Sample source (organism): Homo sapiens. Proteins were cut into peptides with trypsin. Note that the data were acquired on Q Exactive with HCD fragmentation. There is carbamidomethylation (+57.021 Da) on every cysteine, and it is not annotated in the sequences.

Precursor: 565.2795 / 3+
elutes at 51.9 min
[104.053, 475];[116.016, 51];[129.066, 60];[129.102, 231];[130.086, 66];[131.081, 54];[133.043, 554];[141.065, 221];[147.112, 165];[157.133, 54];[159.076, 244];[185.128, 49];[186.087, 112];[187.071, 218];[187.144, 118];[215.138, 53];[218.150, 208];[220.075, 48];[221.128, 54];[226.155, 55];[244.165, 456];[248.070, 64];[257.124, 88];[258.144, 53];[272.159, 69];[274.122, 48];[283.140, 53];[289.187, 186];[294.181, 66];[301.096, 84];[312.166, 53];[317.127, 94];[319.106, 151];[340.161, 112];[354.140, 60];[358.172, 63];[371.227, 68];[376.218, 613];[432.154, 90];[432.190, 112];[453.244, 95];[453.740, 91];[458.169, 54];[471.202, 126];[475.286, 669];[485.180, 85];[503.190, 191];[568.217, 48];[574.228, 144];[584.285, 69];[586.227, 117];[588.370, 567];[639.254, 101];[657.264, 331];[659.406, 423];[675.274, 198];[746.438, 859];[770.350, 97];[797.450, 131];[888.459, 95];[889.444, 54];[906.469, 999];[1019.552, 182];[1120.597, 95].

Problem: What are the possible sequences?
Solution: ADMGGAATICSAIVSAAK, 0.99

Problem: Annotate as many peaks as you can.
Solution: [(104.053, "M immonium"), (129.066, "int(GA)"), (129.102, "y1-H2O"), (130.086, "y1-NH3"), (133.043, "C(cam) immonium"), (147.112, "y1"), (157.133, "int(AI-CO)"), (159.076, "a2"), (185.128, "int(AI)"), (186.087, "int(GGA)"), (187.071, "b2"), (187.144, "int(TI-CO)"), (215.138, "int(TI)"), (218.150, "y2"), (220.075, "int(CS-CO)"), (248.070, "int(CS)"), (257.124, "int(GGAA)"), (258.144, "int(VSA)"), (272.159, "y3-NH3"), (274.122, "int(IC)"), (289.187, "y3"), (301.096, "int(CSA-H2O)"), (317.127, "int(MGGA)"), (319.106, "int(CSA)"), (371.227, "int(SAIV)"), (376.218, "y4"), (432.154, "b5"), (432.190, "int(ICSA)"), (453.740, "y9 2+"), (475.286, "y5"), (485.180, "b6-H2O"), (503.190, "b6"), (574.228, "b7"), (588.370, "y6"), (657.264, "b8-H2O"), (659.406, "y7"), (675.274, "b8"), (746.438, "y8"), (770.350, "b9-H2O"), (888.459, "y9-H2O"), (889.444, "y9-NH3"), (906.469, "y9"), (1019.552, "y10"), (1120.597, "y11")]

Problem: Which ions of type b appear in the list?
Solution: b2, b5, b6, b7 and b8.